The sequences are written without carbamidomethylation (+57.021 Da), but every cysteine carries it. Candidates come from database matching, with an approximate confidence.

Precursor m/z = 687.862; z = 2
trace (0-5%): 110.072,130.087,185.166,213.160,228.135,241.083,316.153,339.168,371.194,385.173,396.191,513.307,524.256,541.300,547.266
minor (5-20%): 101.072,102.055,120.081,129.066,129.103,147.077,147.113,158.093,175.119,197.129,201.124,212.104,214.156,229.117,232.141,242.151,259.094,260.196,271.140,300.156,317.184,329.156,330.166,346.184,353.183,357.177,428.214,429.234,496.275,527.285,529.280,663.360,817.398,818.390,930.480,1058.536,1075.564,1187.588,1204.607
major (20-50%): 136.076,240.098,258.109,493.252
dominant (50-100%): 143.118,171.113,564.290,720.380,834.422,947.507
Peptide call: AVEQLNGVAFNGR - firm
Elemental formula: C59H95N19O19
Bond coverage: 11 of 12
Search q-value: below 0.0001
Residues whose order the peaks leave open: A1-V2
Fragment ions:
immonium Q	101.072
immonium E	102.055
immonium F	120.081
a2	143.118
y1-NH3	158.093
b2	171.113
y1	175.119
internal VE-CO	201.124
internal QL-CO	214.156
internal LN	228.135
internal VE	229.117
y2	232.141
internal EQ-H2O	240.098
internal QL	242.151
internal EQ	258.109
internal NGV	271.140
b3	300.156
y3-NH3	329.156
internal VEQ-H2O	339.168
y3	346.184
internal EQL-H2O	353.183
internal VEQ	357.177
internal EQL	371.194
b4	428.214
y4	493.252
a5	513.307
b5	541.300
y5-NH3	547.266
y5	564.290
y6	663.360
y7	720.380
y8-NH3	817.398
y8	834.422
y9-NH3	930.480
y9	947.507
y10-NH3	1058.536
y10	1075.564
y11-NH3	1187.588
y11	1204.607

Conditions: Digestion was done with trypsin. Fragmentation technique: HCD.